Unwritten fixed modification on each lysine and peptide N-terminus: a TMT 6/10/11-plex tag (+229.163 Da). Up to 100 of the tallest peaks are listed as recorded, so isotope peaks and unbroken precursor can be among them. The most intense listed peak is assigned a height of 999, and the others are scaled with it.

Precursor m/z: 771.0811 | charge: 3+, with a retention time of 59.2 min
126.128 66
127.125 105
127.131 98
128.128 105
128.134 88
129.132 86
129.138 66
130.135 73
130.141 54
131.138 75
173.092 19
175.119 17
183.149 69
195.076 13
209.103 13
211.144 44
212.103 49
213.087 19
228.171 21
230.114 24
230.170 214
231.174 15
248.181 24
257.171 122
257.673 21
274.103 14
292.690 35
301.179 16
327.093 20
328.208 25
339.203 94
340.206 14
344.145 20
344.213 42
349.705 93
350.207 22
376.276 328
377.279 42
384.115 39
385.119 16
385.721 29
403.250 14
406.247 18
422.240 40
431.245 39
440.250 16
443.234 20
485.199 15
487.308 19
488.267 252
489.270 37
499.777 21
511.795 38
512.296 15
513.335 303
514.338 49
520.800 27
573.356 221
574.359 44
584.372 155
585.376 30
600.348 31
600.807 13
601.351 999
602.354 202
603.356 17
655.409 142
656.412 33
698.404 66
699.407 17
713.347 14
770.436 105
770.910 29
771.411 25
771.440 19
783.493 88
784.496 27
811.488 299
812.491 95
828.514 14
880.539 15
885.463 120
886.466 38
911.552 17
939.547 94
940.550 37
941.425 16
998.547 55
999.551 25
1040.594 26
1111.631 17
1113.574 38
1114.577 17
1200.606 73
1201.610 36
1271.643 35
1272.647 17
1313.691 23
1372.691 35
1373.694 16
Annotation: [(376.276, "y1"), (513.335, "y2"), (257.171, "y2(2+)"), (584.372, "y3"), (292.690, "y3(2+)"), (655.409, "y4"), (328.208, "y4(2+)"), (385.721, "y5(2+)"), (885.463, "y6"), (443.234, "y6(2+)"), (998.547, "y7"), (499.777, "y7(2+)"), (1113.574, "y8"), (1200.606, "y9"), (600.807, "y9(2+)"), (1271.643, "y10"), (1372.691, "y11"), (344.213, "b1"), (431.245, "b2"), (488.267, "b3"), (601.351, "b4"), (698.404, "b5"), (811.488, "b6"), (939.547, "b7"), (1040.594, "b8"), (1111.631, "b9"), (1313.691, "b11"), (403.250, "a2"), (573.356, "a4"), (783.493, "a6"), (911.552, "a7"), (173.092, "internal-TA"), (183.149, "internal-LP-CO"), (209.103, "internal-AH"), (211.144, "internal-LP"), (212.103, "internal-QT-H2O"), (230.114, "internal-QT"), (274.103, "internal-ASD"), (339.203, "internal-PIQ"), (344.145, "internal-DLD"), (440.250, "internal-PIQT"), (230.170, "cleaved tag"), (126.128, "tag reporter"), (127.125, "tag reporter"), (127.131, "tag reporter"), (128.128, "tag reporter"), (128.134, "tag reporter"), (129.132, "tag reporter"), (129.138, "tag reporter"), (130.135, "tag reporter"), (130.141, "tag reporter"), (131.138, "tag reporter"), (231.174, "cleaved tag+i"), (257.673, "y2(2+)+i"), (340.206, "internal-PIQ+i"), (377.279, "y1+i"), (489.270, "b3+i"), (514.338, "y2+i"), (574.359, "a4+i"), (585.376, "y3+i"), (602.354, "b4+i"), (603.356, "b4+2i"), (656.412, "y4+i"), (699.407, "b5+i"), (784.496, "a6+i"), (812.491, "b6+i"), (886.466, "y6+i"), (940.550, "b7+i"), (999.551, "y7+i"), (1114.577, "y8+i"), (1201.610, "y9+i"), (1272.647, "y10+i"), (1373.694, "y11+i")]
Call: NSGLPIQTASDLDDAAHK - 0.99
Mods: only the fixed ones
Error: -0.3 ppm
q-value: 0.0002
Neutral mass: 2310.221 Da

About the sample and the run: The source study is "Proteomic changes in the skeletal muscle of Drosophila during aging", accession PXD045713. The sample analysed here came from Drosophila melanogaster. Sample conditions: run type: fraction series; strain: w1118; material: thorax (skeletal muscle), male; mixed conditions: age 1 week and 8 weeks; fraction: 11. Digestion was done with trypsin. Acquisition: HCD on Orbitrap Fusion.